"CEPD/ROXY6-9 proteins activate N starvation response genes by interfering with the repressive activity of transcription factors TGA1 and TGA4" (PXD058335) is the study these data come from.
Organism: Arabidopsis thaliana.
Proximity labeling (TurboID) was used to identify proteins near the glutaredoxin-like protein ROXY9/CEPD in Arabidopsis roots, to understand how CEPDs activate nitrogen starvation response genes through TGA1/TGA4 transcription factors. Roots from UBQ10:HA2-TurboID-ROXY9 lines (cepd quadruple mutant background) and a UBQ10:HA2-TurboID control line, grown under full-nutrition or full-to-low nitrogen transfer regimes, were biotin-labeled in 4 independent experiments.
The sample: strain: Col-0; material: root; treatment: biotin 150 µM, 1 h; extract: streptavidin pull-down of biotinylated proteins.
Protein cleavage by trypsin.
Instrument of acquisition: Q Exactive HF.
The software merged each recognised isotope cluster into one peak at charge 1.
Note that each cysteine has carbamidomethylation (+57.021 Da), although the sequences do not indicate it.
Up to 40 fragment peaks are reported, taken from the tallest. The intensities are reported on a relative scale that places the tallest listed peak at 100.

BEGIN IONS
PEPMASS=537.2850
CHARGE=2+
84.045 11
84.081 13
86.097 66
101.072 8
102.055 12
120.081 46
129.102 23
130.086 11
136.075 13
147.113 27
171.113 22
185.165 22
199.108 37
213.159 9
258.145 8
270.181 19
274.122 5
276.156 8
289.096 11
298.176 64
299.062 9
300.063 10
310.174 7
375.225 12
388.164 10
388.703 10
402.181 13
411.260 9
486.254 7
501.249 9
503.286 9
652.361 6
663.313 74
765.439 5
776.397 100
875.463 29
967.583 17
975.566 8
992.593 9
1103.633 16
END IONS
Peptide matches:
1. [Formyl]-AVVLCQVEK, probability 0.85
Molecular formula: C46H80N12O15S | Theoretical neutral mass: 1072.5587 Da | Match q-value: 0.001
Fragment ions:
147.113,y1
276.156,y2
375.225,y3
503.286,y4
663.313,y5
776.397,y6
388.703,y6^2+
875.463,y7
199.108,b2
298.176,b3
411.260,b4
129.102,y1-H2O
130.086,y1-NH3
258.145,y2-H2O
486.254,y4-NH3
171.113,a2
270.181,a3
185.165,VL-CO internal
213.159,VL internal
274.122,LC internal
289.096,CQ internal
388.164,CQV internal
402.181,LCQ internal
501.249,VLCQ internal
84.045,imm. E-H2O
84.081,imm. K-NH3
86.097,imm. L/I
101.072,imm. Q
102.055,imm. E